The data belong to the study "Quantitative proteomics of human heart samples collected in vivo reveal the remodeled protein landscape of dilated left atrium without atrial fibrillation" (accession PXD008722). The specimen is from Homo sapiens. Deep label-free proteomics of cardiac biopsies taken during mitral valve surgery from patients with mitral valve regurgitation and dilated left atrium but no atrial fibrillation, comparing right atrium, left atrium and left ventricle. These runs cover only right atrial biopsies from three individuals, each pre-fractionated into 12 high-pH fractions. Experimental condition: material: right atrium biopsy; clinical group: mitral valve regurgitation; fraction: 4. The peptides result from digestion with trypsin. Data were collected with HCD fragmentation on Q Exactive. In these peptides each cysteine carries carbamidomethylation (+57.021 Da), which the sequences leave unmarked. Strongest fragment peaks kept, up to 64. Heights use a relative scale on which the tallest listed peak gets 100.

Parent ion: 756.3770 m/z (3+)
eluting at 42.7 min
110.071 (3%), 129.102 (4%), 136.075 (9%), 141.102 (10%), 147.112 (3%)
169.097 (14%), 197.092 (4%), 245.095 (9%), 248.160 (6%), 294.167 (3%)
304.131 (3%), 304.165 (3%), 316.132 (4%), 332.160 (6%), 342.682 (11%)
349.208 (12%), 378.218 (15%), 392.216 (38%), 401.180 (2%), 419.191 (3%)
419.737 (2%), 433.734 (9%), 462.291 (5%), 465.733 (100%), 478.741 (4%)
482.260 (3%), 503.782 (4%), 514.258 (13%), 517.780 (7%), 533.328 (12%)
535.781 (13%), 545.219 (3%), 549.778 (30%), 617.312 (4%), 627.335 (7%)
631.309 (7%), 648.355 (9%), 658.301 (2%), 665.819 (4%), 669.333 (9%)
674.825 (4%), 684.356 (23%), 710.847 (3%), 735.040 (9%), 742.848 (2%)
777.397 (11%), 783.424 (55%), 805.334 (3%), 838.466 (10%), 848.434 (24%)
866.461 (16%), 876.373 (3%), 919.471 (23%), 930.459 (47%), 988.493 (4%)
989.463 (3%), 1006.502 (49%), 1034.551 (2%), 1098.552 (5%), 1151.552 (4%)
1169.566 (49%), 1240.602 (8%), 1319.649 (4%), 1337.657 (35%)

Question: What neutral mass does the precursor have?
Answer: A neutral mass of 2266.109 Da follows from (m/z − 1.00728) × 3.

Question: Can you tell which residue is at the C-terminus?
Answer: Lysine [K].

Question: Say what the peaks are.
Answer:
m/z 147.112: y1 +K
m/z 248.160: y2 +T
m/z 349.208: y3 +T
m/z 462.291: y4 +L
m/z 533.328: y5 +A
m/z 648.355: y6 +D
m/z 777.397: y7 +E
m/z 848.434: y8 +A
m/z 919.471: y9 +A
m/z 1006.502: y10 +S
m/z 1169.566: y11 +Y
m/z 1240.602: y12 +A
m/z 1337.657: y13 +P
m/z 669.333: y13++
m/z 742.848: y14++ +M(+15.99)
m/z 294.167: b2 +HR
m/z 627.335: b5 +GYL
m/z 684.356: b6 +G
m/z 342.682: b6++
m/z 783.424: b7 +V
m/z 392.216: b7++
m/z 930.459: b8 +M(+15.99)
m/z 465.733: b8++
m/z 1098.552: b10 +PA
m/z 549.778: b10++
m/z 631.309: b11++ +Y
m/z 674.825: b12++ +S
m/z 129.102: y1-H2O
m/z 988.493: y10-H2O
m/z 1151.552: y11-H2O
m/z 1319.649: y13-H2O
m/z 710.847: y14-CH4SO++
m/z 866.461: b8-CH4SO
m/z 1034.551: b10-CH4SO
m/z 665.819: b12-H2O++
m/z 735.040: precursor-CH4SO+++
m/z 141.102: internal PA-CO
m/z 169.097: internal PA
m/z 245.095: internal M(+15.99)P
m/z 304.131: internal GVM(+15.99)
m/z 316.132: internal M(+15.99)PA
m/z 332.160: internal PAY
m/z 419.191: internal PAYS
m/z 110.071: imm. H
m/z 136.075: imm. Y

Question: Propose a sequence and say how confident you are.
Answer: HRGYLGVM(+15.99)PAYSAAEDALTTK
Probability correct: 0.99

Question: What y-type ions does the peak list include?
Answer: y1, y2, y3, y4, y5, y6, y7, y8, y9, y10, y11, y12, y13 and y14.

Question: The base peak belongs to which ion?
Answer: m/z 465.733 corresponds to b8++, i.e. the first 8 residues (HRGYLGVM), charge 2+.